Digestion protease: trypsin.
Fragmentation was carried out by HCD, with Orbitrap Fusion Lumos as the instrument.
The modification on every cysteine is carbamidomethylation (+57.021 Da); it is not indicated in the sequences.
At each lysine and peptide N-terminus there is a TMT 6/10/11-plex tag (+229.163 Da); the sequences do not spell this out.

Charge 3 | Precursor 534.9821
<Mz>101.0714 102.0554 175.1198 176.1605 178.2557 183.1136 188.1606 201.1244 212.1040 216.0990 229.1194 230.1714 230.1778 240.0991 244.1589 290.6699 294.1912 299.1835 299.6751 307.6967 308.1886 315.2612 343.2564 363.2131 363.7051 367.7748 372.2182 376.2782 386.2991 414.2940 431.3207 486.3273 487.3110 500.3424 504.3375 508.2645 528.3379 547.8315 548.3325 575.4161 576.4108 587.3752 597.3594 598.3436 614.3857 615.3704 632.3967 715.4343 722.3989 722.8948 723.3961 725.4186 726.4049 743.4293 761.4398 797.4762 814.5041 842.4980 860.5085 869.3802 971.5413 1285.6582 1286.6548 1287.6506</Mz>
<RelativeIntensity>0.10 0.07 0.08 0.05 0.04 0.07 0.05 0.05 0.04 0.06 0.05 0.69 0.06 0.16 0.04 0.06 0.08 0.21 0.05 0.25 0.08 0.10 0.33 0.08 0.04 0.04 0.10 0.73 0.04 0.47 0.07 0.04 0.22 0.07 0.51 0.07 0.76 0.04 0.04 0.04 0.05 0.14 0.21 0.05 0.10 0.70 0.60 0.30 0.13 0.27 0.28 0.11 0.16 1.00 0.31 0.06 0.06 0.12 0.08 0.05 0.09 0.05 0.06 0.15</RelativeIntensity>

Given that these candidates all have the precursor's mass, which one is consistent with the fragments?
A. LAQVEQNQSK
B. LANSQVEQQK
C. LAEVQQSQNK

Answer: B
b and y ions matched: 3 for A, 12 for B and 3 for C.

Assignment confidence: 99%
Peaks accounted for: {"376.2782": "y1", "504.3375": "y2", "632.3967": "y3", "761.4398": "y4", "860.5085": "y5", "343.2564": "b1", "414.2940": "b2", "528.3379": "b3", "615.3704": "b4", "743.4293": "b5", "842.4980": "b6", "971.5413": "b7", "486.3273": "y2-H2O", "487.3110": "y2-NH3", "244.1589": "y2-NH3(2+)", "614.3857": "y3-H2O", "308.1886": "y3-NH3(2+)", "372.2182": "y4-H2O(2+)", "597.3594": "b4-H2O", "598.3436": "b4-NH3", "725.4186": "b5-H2O", "726.4049": "b5-NH3", "315.2612": "a1", "386.2991": "a2", "500.3424": "a3", "587.3752": "a4", "715.4343": "a5", "814.5041": "a6", "201.1244": "int. VE-CO", "216.0990": "int. SQ", "229.1194": "int. VE", "101.0714": "Imm-Q", "102.0554": "Imm-E", "230.1714": "whole tag"}